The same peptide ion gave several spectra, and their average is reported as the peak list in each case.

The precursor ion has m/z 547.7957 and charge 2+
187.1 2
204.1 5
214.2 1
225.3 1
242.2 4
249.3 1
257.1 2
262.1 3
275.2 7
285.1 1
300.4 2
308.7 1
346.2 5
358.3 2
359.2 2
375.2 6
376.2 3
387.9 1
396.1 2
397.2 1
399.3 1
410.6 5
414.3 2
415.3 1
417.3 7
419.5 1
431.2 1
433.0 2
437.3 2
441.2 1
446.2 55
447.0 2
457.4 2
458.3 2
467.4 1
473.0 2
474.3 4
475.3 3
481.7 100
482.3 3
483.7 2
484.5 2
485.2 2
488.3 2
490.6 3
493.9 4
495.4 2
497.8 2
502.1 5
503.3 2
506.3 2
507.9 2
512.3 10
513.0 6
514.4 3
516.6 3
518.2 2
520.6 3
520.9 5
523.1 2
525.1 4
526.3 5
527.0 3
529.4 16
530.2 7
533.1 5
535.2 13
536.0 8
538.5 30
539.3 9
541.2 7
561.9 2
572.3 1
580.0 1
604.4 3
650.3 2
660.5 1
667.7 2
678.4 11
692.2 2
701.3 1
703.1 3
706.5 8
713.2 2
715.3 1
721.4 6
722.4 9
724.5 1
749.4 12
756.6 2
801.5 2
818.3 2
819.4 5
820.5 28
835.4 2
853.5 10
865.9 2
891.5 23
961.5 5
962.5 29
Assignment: IQPPIEAAAAN, 99%
Modified residues: none; Theoretical neutral mass: 1093.5768 Da; Backbone bonds with an ion: 6 of 10; Protein match: Probable acyl-CoA desaturase (SPCC1281.06c, O94523); Protein positions: 469-479; Taxon: Schizosaccharomyces pombe; Order not shown by the fragments: I1-Q2, P3-E6
Explained peaks: precursor-H2O²⁺ (538.5), b10 (962.5), b8 (820.5), b9 (891.5), b7 (749.4), b6 (678.4), y9 (853.5), y3 (275.2), y5 (417.3), y4 (346.2), y2 (204.1), b2 (242.2)

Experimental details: The sample was prepared from Schizosaccharomyces pombe. The fragmentation method was CID. Low-resolution MS/MS; allow 0.5 m/z on fragment masses.